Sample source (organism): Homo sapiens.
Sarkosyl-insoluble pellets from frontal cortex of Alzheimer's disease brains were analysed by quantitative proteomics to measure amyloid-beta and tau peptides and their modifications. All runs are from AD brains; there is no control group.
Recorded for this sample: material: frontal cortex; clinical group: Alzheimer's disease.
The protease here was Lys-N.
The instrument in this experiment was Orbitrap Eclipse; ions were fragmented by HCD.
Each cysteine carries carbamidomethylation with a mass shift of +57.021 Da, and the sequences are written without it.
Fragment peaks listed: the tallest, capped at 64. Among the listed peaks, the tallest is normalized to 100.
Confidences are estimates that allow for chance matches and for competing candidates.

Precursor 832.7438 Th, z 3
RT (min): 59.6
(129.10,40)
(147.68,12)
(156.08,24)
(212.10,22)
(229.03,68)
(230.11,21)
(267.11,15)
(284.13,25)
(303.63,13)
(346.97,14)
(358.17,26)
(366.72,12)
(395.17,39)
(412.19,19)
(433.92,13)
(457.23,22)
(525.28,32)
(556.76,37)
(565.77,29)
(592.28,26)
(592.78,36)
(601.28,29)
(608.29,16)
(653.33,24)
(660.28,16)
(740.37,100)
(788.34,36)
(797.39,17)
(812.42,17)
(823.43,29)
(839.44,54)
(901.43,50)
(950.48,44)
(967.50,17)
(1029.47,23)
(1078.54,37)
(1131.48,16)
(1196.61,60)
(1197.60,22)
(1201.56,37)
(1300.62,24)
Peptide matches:
#1 KCQNEQLQTAVTQQVSQIQQH (0.99)
Formula: C102H170N34O37S
Monoisotopic mass: 2495.2187 Da
Backbone bonds with an ion: 15 of 20
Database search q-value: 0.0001
Neutral mass: 2495.210 Da
What each peak is: 156.08 -> y1, 212.10 -> int(QT-18), 230.11 -> int(QT), 267.11 -> y2-17, 284.13 -> y2, 358.17 -> int(TQQ), 395.17 -> y3-17, 412.19 -> y3, 525.28 -> y4, 556.76 -> b9-18^2, 565.77 -> b9^2, 592.28 -> b10-18^2, 592.78 -> b10-17^2, 601.28 -> b10^2, 653.33 -> y5, 660.28 -> b5, 740.37 -> y6, 788.34 -> b6, 839.44 -> y7, 901.43 -> b7, 950.48 -> y8-17, 967.50 -> y8, 1029.47 -> b8, 1078.54 -> y9-17, 1196.61 -> y10, 1201.56 -> b10, 1300.62 -> b11